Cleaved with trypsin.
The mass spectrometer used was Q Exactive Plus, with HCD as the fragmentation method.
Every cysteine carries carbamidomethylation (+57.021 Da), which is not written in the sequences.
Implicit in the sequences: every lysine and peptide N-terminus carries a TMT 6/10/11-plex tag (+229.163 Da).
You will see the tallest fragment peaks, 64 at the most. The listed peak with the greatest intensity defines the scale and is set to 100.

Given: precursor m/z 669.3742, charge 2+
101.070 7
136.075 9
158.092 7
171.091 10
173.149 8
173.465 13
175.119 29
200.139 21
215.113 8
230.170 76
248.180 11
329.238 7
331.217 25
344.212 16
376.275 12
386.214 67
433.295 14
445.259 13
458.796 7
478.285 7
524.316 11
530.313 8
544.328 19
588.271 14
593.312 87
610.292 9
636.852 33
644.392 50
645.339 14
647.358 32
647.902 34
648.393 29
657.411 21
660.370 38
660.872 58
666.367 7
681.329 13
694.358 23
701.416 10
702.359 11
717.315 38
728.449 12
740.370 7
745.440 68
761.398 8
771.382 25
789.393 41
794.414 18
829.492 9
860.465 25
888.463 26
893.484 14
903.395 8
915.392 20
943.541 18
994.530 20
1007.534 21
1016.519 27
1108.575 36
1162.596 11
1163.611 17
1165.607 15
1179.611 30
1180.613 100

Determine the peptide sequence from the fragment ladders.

The neutral mass is 1336.734 Da for the 2+ precursor at m/z 669.3742.

y series (read from the C-terminus; start 19.018, water plus a proton):
y1 376.275: +357.257 = K(+229.16)
y2 433.295: +57.020 = G
y4 644.392: +211.097 = maybe N + P; order not shown
y5 745.440: +101.048 = T
y6 860.465: +115.025 = D
y7 1007.534: +147.069 = F
Step from the final y ion to the whole peptide (MH+): 330.21 = T with the terminal +229.16

The b ladder begins at 1.007 (a proton) and is read from the N-terminus:
b1 331.217: +330.210 = T with the terminal +229.16
b2 478.285: +147.068 = F
b3 593.312: +115.027 = D
b4 694.358: +101.046 = T

These steps get as far as TFDT(211.097 Da)GK, leaving the gaps open.

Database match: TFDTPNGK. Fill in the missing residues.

- PN: calculated 211.096, observed 211.097
The peptide's calculated mass is 1336.739 Da.

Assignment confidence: high, 99%
Fragment assignments:
- 230.170: intact tag
- 331.217: b1
- 376.275: y1
- 433.295: y2
- 478.285: b2
- 530.313: y3-NH3
- 593.312: b3
- 644.392: y4
- 660.370: precursor-H2O^2
- 660.872: precursor-H2O^2 13C
- 666.367: a4
- 694.358: b4
- 745.440: y5
- 860.465: y6
- 1007.534: y7